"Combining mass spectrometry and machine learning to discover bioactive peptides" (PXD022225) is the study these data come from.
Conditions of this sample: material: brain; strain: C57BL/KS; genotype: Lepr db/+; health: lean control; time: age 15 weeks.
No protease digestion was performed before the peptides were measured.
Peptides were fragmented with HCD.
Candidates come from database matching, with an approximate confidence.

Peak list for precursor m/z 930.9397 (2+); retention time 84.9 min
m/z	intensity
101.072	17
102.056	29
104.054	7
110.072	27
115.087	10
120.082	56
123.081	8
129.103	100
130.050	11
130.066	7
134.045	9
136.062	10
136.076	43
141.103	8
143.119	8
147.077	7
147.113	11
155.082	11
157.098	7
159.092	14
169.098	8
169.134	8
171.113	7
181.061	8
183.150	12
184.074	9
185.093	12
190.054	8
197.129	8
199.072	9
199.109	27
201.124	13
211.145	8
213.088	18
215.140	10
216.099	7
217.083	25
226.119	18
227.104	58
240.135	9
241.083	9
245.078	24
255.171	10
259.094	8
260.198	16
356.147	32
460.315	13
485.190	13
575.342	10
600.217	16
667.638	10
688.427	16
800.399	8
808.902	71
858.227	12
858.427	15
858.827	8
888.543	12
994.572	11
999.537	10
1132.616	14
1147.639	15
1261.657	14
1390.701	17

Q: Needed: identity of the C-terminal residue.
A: Lysine, written K.

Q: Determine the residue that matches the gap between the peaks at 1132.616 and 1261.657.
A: The peaks are 129.041 apart, matching glutamate (E) with residue mass 129.043.

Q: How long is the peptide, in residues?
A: 16 residues long.

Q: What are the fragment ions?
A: {"147.113": "y1", "260.198": "y2", "460.315": "y4", "575.342": "y5", "688.427": "y6", "888.543": "y8", "1132.616": "y10", "1261.657": "y11", "1390.701": "y12", "808.902": "y14^2", "245.078": "b2", "600.217": "b5", "129.103": "y1-18", "217.083": "a2", "356.147": "internal EPE", "485.190": "internal EPEE", "102.056": "E immonium"}

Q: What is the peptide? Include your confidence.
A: {"DEPEEEDESILDTVIK": 0.99}